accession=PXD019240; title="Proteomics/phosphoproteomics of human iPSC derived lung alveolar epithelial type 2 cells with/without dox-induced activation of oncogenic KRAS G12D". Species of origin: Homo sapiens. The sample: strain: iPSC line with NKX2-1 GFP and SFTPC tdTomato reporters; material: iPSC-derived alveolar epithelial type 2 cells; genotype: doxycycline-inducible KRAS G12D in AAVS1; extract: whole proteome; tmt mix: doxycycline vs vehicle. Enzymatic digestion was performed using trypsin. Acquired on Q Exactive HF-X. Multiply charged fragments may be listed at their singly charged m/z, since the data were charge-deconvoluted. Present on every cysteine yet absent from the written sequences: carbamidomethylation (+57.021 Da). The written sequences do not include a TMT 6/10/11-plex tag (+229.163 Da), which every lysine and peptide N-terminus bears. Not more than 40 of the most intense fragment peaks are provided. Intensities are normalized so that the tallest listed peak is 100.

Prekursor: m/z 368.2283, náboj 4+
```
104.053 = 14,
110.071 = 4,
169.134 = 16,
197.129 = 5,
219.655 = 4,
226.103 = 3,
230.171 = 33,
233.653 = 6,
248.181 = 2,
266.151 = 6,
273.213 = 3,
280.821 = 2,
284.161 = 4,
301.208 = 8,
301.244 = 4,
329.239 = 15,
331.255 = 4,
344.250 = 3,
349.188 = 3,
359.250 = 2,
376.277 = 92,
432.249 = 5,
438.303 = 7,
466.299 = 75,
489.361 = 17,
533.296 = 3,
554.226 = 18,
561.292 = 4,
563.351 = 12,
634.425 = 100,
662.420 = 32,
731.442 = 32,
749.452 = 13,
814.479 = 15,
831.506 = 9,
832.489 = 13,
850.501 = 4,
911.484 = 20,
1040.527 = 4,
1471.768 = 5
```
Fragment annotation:
376.28	y1
489.36	y2
329.24	b1
466.30	b2
233.65	b2++
563.35	b3
662.42	b4
749.45	b5
850.50	b6
359.25	y1-NH3
731.44	b5-H2O
832.49	b6-H2O
301.24	a1
438.30	a2
634.43	a4
169.13	internal PV-CO
197.13	internal PV
266.15	internal PVS-H2O
284.16	internal PVS
104.05	immonium M
110.07	immonium H
230.17	cleaved tag
Candidate peptides:
1) VHPVSTMIK [0.99]
Precursor error: -0.0 ppm | Intensity explained: 82%